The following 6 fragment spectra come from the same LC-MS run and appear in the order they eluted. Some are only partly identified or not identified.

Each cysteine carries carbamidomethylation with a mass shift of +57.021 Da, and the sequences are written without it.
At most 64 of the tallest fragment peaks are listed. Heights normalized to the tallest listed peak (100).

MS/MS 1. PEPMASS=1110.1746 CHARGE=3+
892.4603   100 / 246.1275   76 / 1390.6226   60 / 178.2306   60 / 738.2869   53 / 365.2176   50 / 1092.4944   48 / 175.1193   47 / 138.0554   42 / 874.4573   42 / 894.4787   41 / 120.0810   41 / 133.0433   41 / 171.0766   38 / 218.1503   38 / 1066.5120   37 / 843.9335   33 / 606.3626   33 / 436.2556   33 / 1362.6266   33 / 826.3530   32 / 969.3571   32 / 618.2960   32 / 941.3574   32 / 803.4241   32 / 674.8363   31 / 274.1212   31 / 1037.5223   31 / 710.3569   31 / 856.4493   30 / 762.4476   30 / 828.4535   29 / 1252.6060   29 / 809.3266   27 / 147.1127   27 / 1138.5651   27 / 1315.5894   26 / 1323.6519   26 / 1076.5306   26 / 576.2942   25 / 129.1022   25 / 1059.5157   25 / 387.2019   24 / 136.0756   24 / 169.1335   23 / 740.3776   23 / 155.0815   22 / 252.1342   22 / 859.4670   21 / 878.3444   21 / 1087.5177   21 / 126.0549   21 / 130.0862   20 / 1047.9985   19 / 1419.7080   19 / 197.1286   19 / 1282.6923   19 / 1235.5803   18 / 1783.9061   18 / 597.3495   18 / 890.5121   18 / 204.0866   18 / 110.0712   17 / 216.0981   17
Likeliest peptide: RAQAGLCVCASSEPVCGSDANTYANLCQLR [strong]
Error: +5.0 ppm | Neutral mass: 3327.502 Da
Annotated peaks: 175.12 [y(1)]; 576.29 [y(4)]; 803.42 [y(6)]; 874.46 [y(7)]; 1037.52 [y(8)]; 1138.57 [y(9)]; 1252.61 [y(10)]; 1323.65 [y(11)]; 597.35 [b(6)]; 856.45 [b(8)]; 1087.52 [b(10)]; 1390.62 [b(13)]; 1235.58 [y(10)-NH3]; 618.30 [y(10)-NH3++]; 828.45 [a(8)]; 1059.52 [a(10)]; 1362.63 [a(13)]; 133.04 [immonium C(cam)]; 136.08 [immonium Y]

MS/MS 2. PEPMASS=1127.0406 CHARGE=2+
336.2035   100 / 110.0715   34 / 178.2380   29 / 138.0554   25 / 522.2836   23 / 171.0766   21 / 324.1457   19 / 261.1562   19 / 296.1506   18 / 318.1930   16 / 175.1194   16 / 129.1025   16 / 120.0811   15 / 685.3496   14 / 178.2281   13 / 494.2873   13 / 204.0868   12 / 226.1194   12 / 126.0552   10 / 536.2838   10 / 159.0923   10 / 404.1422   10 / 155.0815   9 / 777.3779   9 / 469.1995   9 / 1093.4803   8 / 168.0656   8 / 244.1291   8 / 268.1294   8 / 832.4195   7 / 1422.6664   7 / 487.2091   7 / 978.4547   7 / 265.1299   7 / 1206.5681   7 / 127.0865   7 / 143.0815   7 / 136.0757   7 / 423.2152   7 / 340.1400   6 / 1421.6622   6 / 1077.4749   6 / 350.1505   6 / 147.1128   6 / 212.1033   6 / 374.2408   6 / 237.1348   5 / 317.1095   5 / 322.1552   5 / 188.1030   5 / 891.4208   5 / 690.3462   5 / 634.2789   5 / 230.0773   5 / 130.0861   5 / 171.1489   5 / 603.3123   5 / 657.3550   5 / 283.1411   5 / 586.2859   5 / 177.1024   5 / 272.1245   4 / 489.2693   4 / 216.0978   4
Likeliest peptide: VVHWYFSQLDSNSSNDINK [strong]
Error: +7.5 ppm | Neutral mass: 2252.067 Da
Annotated peaks: 147.11 [y(1)]; 261.16 [y(2)]; 374.24 [y(3)]; 489.27 [y(4)]; 603.31 [y(5)]; 690.35 [y(6)]; 777.38 [y(7)]; 891.42 [y(8)]; 978.45 [y(9)]; 1093.48 [y(10)]; 1206.57 [y(11)]; 1421.66 [y(13)]; 336.20 [b(3)]; 522.28 [b(4)]; 685.35 [b(5)]; 832.42 [b(6)]; 129.10 [y(1)-H2O]; 130.09 [y(1)-NH3]; 244.13 [y(2)-NH3]; 586.29 [y(5)-NH3]; 318.19 [b(3)-H2O]; 171.15 [a(2)]; 494.29 [a(4)]; 657.36 [a(5)]; 188.10 [SQ-CO internal]; 216.10 [SQ internal]; 230.08 [ND internal]; 237.13 [VH internal]; 296.15 [HW-CO internal]; 317.11 [DSN internal]; 322.16 [WY-CO internal]; 324.15 [HW internal]; 350.15 [WY internal]; 404.14 [DSNS internal]; 423.22 [VHW internal]; 487.21 [HWY internal]; 634.28 [HWYF internal]; 110.07 [immonium H]; 120.08 [immonium F]; 136.08 [immonium Y]; 159.09 [immonium W]; 1422.67 [y(13) M+1]

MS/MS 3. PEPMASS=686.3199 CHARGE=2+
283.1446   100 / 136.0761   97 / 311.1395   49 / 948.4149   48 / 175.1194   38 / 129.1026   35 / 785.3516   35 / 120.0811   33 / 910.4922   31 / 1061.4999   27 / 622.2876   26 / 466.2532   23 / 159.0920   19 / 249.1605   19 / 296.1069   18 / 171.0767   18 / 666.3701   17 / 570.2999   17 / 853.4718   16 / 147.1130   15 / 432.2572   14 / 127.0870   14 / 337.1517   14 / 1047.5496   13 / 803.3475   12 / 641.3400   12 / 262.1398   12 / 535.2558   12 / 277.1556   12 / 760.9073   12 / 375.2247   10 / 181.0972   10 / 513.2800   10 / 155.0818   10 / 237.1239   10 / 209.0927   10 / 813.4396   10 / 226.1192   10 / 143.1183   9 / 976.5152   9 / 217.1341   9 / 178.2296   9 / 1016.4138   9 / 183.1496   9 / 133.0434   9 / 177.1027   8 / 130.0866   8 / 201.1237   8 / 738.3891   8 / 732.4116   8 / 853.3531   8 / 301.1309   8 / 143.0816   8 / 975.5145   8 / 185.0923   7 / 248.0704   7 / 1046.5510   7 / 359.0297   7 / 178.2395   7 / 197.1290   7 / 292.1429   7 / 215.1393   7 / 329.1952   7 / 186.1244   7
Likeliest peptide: FYIYYSCLDK [very strong]
Error: +2.6 ppm | Neutral mass: 1370.625 Da
Annotated peaks: 147.11 [y(1)]; 262.14 [y(2)]; 375.22 [y(3)]; 535.26 [y(4)]; 622.29 [y(5)]; 785.35 [y(6)]; 948.41 [y(7)]; 1061.50 [y(8)]; 311.14 [b(2)]; 129.10 [y(1)-H2O]; 130.09 [y(1)-NH3]; 283.14 [a(2)]; 248.07 [SC internal]; 249.16 [YI-CO internal]; 277.16 [YI internal]; 120.08 [immonium F]; 133.04 [immonium C(cam)]; 136.08 [immonium Y]

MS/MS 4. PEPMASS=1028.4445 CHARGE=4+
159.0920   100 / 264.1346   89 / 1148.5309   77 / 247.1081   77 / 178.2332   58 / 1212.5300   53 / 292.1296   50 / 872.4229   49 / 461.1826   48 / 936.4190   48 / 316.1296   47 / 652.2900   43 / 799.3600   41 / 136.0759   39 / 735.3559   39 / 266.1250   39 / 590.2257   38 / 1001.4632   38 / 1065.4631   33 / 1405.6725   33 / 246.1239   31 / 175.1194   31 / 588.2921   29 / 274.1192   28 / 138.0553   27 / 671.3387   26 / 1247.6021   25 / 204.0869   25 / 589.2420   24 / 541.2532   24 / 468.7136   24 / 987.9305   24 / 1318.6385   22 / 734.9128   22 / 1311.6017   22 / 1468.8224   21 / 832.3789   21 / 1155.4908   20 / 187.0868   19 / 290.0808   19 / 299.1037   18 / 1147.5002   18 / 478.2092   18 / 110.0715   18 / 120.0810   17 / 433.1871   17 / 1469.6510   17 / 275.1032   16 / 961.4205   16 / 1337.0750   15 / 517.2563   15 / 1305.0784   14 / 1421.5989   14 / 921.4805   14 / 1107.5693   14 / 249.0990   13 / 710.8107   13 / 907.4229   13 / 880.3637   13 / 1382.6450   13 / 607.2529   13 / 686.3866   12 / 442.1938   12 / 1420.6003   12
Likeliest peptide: QYWEYQFQHQPSQEECEGSSLSAVFEHFAMM[Oxidation]QR [moderate]; QYWEYQFQHQPSQEECEGSSLSAVFEHFAM[Oxidation]MQR [very weak]
The doubt is over which residue is modified.
Neutral mass: 4109.749 Da
Annotated peaks, assuming the first: 175.12 [y(1)]; 652.29 [y(5)]; 799.36 [y(6)]; 936.42 [y(7)]; 468.71 [y(7)++]; 1065.46 [y(8)]; 1212.53 [y(9)]; 1311.60 [y(10)]; 1382.65 [y(11)]; 907.42 [y(16)++]; 1337.08 [y(23)++]; 292.13 [b(2)]; 478.21 [b(3)]; 607.25 [b(4)]; 433.19 [y(3)-NH3]; 517.26 [y(4)-CH4SO]; 588.29 [y(5)-CH4SO]; 872.42 [y(7)-CH4SO]; 1001.46 [y(8)-CH4SO]; 1148.53 [y(9)-CH4SO]; 1247.60 [y(10)-CH4SO]; 1318.64 [y(11)-CH4SO]; 1405.67 [y(12)-CH4SO]; 1305.08 [y(23)-CH4SO++]; 274.12 [b(2)-H2O]; 275.10 [b(2)-NH3]; 461.18 [b(3)-NH3]; 589.24 [b(4)-H2O]; 590.23 [b(4)-NH3]; 880.36 [b(6)-H2O]; 1155.49 [b(8)-H2O]; 1420.60 [b(10)-H2O]; 1421.60 [b(10)-NH3]; 710.81 [b(10)-H2O++]; 264.13 [a(2)]; 266.13 [QH internal]; 290.08 [EC internal]; 316.13 [WE internal]; 442.19 [PSQE internal]; 541.25 [QFQH internal]; 110.07 [immonium H]; 120.08 [immonium F]; 136.08 [immonium Y]; 159.09 [immonium W]

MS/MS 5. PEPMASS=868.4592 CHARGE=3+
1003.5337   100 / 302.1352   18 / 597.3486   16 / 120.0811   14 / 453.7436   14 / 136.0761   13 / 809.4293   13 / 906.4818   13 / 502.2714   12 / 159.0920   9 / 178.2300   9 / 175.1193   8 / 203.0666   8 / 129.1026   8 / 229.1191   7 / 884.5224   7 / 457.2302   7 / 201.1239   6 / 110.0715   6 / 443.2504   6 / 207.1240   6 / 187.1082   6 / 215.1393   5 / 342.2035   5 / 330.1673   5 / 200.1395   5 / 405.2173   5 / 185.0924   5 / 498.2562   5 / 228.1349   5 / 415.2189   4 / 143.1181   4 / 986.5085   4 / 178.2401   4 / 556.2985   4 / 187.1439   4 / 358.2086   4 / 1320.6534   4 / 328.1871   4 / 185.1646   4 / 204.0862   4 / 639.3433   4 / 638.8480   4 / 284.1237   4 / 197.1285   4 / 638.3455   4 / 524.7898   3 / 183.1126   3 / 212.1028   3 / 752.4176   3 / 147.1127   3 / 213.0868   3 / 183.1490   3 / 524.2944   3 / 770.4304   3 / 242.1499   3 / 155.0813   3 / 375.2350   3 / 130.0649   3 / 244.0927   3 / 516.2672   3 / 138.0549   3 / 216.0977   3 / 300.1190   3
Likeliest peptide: SDVLTLDILDVVTTDPPPDVHVSR [strong]
Error: +2.6 ppm | Neutral mass: 2602.356 Da
Annotated peaks: 175.12 [y(1)]; 597.35 [y(5)]; 809.43 [y(7)]; 405.22 [y(7)++]; 906.48 [y(8)]; 453.74 [y(8)++]; 1003.53 [y(9)]; 502.27 [y(9)++]; 1320.65 [y(12)]; 203.07 [b(2)]; 302.14 [b(3)]; 415.22 [b(4)]; 516.27 [b(5)]; 986.51 [y(9)-NH3]; 284.12 [b(3)-H2O]; 498.26 [b(5)-H2O]; 183.11 [VT-H2O internal]; 185.09 [DP-CO internal]; 187.11 [VS internal]; 187.14 [LT-CO internal]; 197.13 [LT-H2O internal]; 201.12 [VT internal]; 213.09 [DP internal]; 215.14 [LT internal]; 229.12 [LD internal]; 328.19 [DVL internal]; 330.17 [TLD internal]; 342.20 [LDI internal]; 443.25 [LTLD internal]; 457.23 [DILD internal]; 110.07 [immonium H]

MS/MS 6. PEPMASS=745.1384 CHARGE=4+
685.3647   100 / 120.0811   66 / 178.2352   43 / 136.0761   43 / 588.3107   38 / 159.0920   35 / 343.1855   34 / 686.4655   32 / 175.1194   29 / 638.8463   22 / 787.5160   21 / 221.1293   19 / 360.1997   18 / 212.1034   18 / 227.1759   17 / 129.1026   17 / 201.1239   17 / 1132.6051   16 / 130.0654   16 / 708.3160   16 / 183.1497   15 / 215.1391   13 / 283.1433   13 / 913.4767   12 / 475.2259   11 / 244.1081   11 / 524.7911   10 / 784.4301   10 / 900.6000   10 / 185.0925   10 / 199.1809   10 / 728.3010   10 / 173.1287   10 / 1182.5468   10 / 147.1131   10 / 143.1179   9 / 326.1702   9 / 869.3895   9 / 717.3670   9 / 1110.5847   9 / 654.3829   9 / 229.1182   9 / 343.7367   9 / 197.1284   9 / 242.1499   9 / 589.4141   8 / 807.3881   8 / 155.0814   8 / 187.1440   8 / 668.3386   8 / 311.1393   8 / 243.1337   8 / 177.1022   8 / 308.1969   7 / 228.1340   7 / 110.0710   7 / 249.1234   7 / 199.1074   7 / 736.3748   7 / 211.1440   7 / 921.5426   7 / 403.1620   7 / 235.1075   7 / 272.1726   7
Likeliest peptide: ILLGQEPIGFTAYQGDFTIEVPPSTQR [strong]
Error: +0.4 ppm | Neutral mass: 2976.524 Da
Annotated peaks: 175.12 [y(1)]; 588.31 [y(5)]; 685.36 [y(6)]; 343.19 [y(6)++]; 784.43 [y(7)]; 913.48 [y(8)]; 227.18 [b(2)]; 654.38 [b(6)]; 921.54 [b(9)]; 668.34 [y(6)-NH3]; 1110.58 [y(10)-NH3]; 199.18 [a(2)]; 326.17 [EVP internal]; 120.08 [immonium F]; 136.08 [immonium Y]

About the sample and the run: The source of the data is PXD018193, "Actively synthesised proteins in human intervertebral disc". In terms of species, the sample is from Homo sapiens. The sample: material: nucleus pulposus; treatment: ex vivo explant culture with heavy arginine and lysine in hypoxia (1% oxygen); time: 7 days; medium: arginine- and lysine-free alpha-MEM with 10% dialysed FBS, Arg6 and Lys4. enzyme=trypsin. Spectra from Orbitrap Fusion Lumos, fragmentation method HCD.